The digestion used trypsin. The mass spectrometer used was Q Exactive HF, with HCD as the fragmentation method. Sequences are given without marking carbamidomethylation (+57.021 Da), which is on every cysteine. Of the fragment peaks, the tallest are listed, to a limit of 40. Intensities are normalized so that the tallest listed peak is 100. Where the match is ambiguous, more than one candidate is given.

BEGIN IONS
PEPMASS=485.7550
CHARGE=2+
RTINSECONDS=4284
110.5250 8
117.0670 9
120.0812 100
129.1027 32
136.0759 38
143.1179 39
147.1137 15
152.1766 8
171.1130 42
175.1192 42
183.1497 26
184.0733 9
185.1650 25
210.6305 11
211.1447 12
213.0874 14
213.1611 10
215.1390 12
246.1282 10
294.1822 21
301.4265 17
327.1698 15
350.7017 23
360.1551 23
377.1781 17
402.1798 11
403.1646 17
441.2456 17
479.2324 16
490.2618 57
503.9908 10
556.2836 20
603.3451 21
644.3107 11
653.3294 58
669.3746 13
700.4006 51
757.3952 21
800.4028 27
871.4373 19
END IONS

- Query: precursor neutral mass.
  969.495 Da, obtained as 2 × (m/z − 1.00728).

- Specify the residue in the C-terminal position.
  K, that is, lysine.

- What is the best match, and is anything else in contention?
  VAFPDFFK 99%

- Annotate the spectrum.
  147.11: y1
294.18: y2
441.25: y3
556.28: y4
653.33: y5
327.17: y5^2+
800.40: y6
871.44: y7
171.11: b2
129.10: y1-H2O
143.12: a2
360.16: int FPD
120.08: F immonium

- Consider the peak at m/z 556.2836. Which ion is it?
  m/z 556.2836 is assigned as y4, that is, the last 4 residues (DFFK), charge 1+.